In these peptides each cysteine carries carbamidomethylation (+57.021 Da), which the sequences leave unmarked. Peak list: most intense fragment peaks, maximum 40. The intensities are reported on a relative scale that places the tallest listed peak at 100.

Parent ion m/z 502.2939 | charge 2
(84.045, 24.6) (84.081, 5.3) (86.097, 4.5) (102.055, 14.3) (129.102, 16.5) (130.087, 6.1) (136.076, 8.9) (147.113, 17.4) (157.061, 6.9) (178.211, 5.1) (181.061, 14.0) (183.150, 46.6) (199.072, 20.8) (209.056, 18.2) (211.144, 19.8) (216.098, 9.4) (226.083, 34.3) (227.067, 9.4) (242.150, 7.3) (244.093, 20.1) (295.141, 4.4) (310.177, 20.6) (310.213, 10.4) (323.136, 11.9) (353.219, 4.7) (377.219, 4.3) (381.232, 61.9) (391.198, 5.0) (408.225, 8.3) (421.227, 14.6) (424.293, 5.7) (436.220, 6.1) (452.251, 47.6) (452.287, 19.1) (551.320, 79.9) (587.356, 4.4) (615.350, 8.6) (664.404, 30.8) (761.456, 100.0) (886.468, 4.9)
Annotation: 761.456 y6 | 551.320 y4 | 381.232 y6 2+ | 183.150 int. PL-CO | 664.404 y5 | 84.045 immonium Q-NH3 | 310.177 y2 | 211.144 int. PL | 452.287 int. PLLQ | 147.113 y1 | 129.102 y1-H2O | 136.076 immonium Y | 615.350 int. PLLQY | 242.150 int. LQ | 130.087 y1-NH3 | 84.081 immonium K-NH3 | 86.097 immonium L/I
Assignment: (ac)-LSPLLQYK [very strong, 99%]
Molecular formula: C48H78N10O13 | Mass error: -1.7 ppm | Matched intensity: 63% | Cleavages seen: 5 of 7 | Residues the ladder does not order: L1-S2, L5-Q6

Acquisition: Species sampled: Borreliella burgdorferi. Sample conditions: run type: fraction series; strain: B31-5A4; extract: total proteome, high pH reversed-phase fractionation; fraction: fraction 13.